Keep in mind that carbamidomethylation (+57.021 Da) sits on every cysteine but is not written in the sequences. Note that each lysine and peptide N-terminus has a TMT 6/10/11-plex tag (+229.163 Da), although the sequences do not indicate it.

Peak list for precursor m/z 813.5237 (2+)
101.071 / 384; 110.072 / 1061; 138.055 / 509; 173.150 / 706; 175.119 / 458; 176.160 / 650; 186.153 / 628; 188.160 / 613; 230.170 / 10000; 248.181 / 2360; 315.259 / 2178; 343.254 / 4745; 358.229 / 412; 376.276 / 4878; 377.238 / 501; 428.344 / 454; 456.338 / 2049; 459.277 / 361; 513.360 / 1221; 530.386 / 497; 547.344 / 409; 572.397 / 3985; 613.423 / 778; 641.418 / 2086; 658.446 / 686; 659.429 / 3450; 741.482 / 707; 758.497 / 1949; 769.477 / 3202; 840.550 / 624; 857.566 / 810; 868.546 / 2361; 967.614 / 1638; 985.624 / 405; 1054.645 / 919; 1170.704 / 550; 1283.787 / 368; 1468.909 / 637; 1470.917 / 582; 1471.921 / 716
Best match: LLGQQVVSPVK (0.99)
Elemental formula: C69[13C]8H134N16[15N]2O19
Precursor mass error: +2.9 ppm
Intensity explained: 81%
From protein: Malonyl-CoA-acyl carrier protein transacylase, mitochondrial (Mcat, Q8R3F5)
Peak assignments: {"Imm-Q": 101.071, "whole tag": 230.170, "a1": 315.259, "b1": 343.254, "y1": 376.276, "a2": 428.344, "b2": 456.338, "b3": 513.360, "y3": 572.397, "a4": 613.423, "b4": 641.418, "y4": 659.429, "a5": 741.482, "y5": 758.497, "b5": 769.477, "a6": 840.550, "y6": 857.566, "b6": 868.546, "b7": 967.614, "y7": 985.624, "b8": 1054.645, "y9": 1170.704, "y10": 1283.787}

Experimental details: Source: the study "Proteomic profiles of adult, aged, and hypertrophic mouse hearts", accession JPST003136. Organism of origin: Mus musculus. The sample: strain: C57BL/6J; material: heart left ventricle. The peptides come from proteins digested with trypsin. Precursors were fragmented using HCD; instrument: Q Exactive.